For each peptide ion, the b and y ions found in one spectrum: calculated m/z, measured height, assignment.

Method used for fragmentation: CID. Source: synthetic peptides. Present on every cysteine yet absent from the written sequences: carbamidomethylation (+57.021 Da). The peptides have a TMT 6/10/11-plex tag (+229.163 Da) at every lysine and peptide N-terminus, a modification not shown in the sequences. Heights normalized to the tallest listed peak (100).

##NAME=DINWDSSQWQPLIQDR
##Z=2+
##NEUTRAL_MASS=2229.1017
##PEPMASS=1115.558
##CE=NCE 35
MZ | RelativeIntensity | label
---: | ---: | ---:
345.197 | 11 | b1+
418.204 | 6 | y3+
458.281 | 9 | b2+
531.289 | 6 | y4+
572.324 | 14 | b3+
644.373 | 2 | y5+
741.425 | 65 | y6+
758.403 | 12 | b4+
869.484 | 12 | y7+
873.430 | 100 | b5+
960.462 | 8 | b6+
1047.495 | 8 | b7+
1055.563 | 15 | y8+
1175.553 | 20 | b8+
1183.622 | 7 | y9+
1270.654 | 8 | y10+
1357.686 | 85 | y11+
1361.632 | 18 | b9+
1472.713 | 22 | y12+
1489.691 | 54 | b10+
1586.744 | 1 | b11+
1658.792 | 11 | y13+
1699.828 | 6 | b12+
1772.835 | 11 | y14+
1812.912 | 7 | b13+
1885.919 | 7 | y15+
1940.970 | 1 | b14+

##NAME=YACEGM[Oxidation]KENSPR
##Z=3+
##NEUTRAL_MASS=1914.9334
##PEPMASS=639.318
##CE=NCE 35
MZ | RelativeIntensity | label
---: | ---: | ---:
272.172 | 16 | y2+
301.648 | 7 | y5++
359.204 | 5 | y3+
393.234 | 19 | b1+
464.271 | 19 | b2+
473.247 | 86 | y4+
480.277 | 14 | y6++
553.795 | 7 | y7++
582.306 | 70 | y8++
602.289 | 16 | y5+
624.301 | 23 | b3+
646.827 | 2 | y9++
657.833 | 9 | b7++
722.354 | 65 | b8++
726.842 | 14 | y10++
753.344 | 100 | b4+
762.361 | 21 | y11++
779.376 | 33 | b9++
810.365 | 12 | b5+
822.892 | 77 | b10++
871.418 | 44 | b11++
957.401 | 2 | b6+

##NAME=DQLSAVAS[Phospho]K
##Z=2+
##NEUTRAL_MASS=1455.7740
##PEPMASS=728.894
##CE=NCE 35
MZ | RelativeIntensity | label
---: | ---: | ---:
345.197 | 60 | b1+
376.276 | 100 | y1+
473.256 | 60 | b2+
543.274 | 20 | y2+
556.799 | 9 | y8++
586.340 | 52 | b3+
614.311 | 12 | y3+
673.372 | 52 | b4+
713.380 | 19 | y4+
744.409 | 35 | b5+
784.417 | 13 | y5+
843.477 | 69 | b6+
871.449 | 25 | y6+
914.514 | 36 | b7+
984.533 | 61 | y7+
1081.513 | 7 | b8+
1112.591 | 13 | y8+

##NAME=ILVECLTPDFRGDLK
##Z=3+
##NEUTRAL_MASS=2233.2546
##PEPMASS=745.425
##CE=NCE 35
MZ | RelativeIntensity | label
---: | ---: | ---:
343.254 | 5 | b1+
376.276 | 4 | y1+
456.338 | 5 | b2+
482.793 | 100 | y6++
489.360 | 19 | y2+
555.407 | 5 | b3+
588.832 | 4 | y8++
639.356 | 2 | y9++
661.408 | 7 | y4+
684.449 | 8 | b4+
775.914 | 7 | y11++
840.435 | 4 | y12++
844.480 | 3 | b5+
873.458 | 22 | b13++
889.969 | 10 | y13++
946.511 | 17 | y14++
957.564 | 3 | b6+
964.578 | 2 | y6+
1058.612 | 9 | b7+
1176.657 | 1 | y8+
1270.691 | 22 | b9+

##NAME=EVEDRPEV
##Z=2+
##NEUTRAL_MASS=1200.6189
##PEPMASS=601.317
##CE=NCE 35
MZ | RelativeIntensity | label
---: | ---: | ---:
247.129 | 2 | y2+
344.182 | 18 | y3+
359.213 | 21 | b1+
372.680 | 2 | y6++
422.214 | 3 | y7++
429.730 | 100 | b5++
458.281 | 20 | b2+
478.256 | 11 | b6++
500.283 | 76 | y4+
542.777 | 79 | b7++
615.310 | 47 | y5+
702.351 | 82 | b4+
744.352 | 9 | y6+
843.421 | 21 | y7+
858.452 | 18 | b5+